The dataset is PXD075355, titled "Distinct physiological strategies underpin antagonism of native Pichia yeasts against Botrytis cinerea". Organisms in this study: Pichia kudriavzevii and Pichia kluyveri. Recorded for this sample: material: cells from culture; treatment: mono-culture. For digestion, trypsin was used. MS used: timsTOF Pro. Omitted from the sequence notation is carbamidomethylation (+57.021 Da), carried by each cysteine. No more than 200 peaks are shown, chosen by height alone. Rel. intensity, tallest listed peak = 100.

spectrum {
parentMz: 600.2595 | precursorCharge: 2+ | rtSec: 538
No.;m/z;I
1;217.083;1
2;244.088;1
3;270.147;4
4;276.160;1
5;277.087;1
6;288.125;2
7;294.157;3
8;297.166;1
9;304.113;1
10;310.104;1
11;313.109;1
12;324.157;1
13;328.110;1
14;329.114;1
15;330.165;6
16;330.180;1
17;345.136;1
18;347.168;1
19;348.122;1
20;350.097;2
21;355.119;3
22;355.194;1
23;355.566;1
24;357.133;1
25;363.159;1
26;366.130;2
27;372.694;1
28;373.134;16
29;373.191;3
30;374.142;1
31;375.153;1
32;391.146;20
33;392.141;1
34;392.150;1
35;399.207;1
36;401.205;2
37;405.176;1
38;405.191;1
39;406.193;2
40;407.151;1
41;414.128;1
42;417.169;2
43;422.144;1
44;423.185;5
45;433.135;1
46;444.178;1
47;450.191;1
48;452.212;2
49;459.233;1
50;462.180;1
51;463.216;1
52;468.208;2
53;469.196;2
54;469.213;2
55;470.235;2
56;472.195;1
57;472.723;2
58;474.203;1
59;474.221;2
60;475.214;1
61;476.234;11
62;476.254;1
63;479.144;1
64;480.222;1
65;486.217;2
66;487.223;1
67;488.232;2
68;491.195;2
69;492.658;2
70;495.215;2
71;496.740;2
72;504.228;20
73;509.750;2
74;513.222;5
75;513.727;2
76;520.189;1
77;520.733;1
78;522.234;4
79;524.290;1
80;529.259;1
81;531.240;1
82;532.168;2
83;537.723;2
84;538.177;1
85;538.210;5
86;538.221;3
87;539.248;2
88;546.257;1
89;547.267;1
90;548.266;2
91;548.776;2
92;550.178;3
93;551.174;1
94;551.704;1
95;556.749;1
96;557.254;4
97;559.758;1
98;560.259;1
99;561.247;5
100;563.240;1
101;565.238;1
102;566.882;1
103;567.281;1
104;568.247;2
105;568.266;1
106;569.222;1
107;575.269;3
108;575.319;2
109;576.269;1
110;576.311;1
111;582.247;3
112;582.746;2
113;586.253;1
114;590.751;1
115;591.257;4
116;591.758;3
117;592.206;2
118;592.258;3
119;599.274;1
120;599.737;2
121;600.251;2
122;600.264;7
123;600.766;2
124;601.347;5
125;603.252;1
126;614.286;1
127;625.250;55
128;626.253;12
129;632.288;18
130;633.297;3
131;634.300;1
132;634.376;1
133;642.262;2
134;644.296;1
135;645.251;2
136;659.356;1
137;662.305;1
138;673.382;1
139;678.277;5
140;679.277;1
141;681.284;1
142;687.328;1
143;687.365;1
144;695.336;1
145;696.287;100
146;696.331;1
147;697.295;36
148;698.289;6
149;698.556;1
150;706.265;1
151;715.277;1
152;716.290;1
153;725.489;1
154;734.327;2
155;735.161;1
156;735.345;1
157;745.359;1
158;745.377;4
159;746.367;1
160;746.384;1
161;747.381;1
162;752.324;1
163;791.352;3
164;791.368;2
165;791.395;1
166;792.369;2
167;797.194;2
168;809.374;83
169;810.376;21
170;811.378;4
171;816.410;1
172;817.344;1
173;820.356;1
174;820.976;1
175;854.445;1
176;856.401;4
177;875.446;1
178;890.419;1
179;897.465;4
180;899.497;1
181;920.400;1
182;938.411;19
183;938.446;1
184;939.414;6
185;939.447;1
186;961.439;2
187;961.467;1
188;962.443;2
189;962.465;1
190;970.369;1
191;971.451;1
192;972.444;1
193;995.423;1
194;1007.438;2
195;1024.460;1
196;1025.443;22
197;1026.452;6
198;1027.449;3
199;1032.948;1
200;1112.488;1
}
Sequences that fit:
1) SSSEIASDM[Oxidation]EK (99%)
Mods: oxidation on M9
Mass error: +1.7 ppm
Share of listed intensity explained: 70%
Bond coverage: 9 of 10
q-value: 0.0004
Source protein: Family 17 glucosidase (DAPK24_011170, A0AAV5R0K2)
Organism: Pichia kluyveri
Precursor neutral mass: 1198.504 Da
Stretches of unproven order: E10-K11
Fragment matches:
y6 696.287
y7 809.374
y5 625.250
y6 isotope 697.295
y9 1025.443
y7 isotope 810.376
b5 504.228
b4 391.146
y8 938.411
y6-CH4SO 632.288
b4-H2O 373.134
y5 isotope 626.253
a5 476.234
y9 isotope 1026.452
SEI internal 330.165
y8 isotope 939.414
y6-H2O 678.277
y3 423.185
y9++ 513.222
y7-CH4SO 745.377
b6-H2O 557.254
y7 2nd isotope 811.378
parent-H2O++ 591.257
b6 575.269
parent-H2O++ 2nd isotope 592.258
y9 2nd isotope 1027.449
y4 538.221
parent-H2O++ isotope 591.758
y6-CH4SO isotope 633.297
y7-CH4SO++ 373.191
y7-H2O 791.368
y4-CH4SO 474.221
SEIA internal 401.205
b5-H2O 486.217
y9-H2O 1007.438
y9++ isotope 513.727
a7 634.300
y6-H2O isotope 679.277
y8-H2O 920.400
SDM[Oxidation]E internal 479.144
SE internal 217.083
y7++ 405.191
y2 276.160
y7-CH4SO isotope 746.384
b6 isotope 576.269
b7-H2O 644.296
b4 isotope 392.150
M[Oxidation]E internal 277.087
y10++ 556.749
b7 662.305
SSE internal 304.113
y3-H2O 405.176
y10 1112.488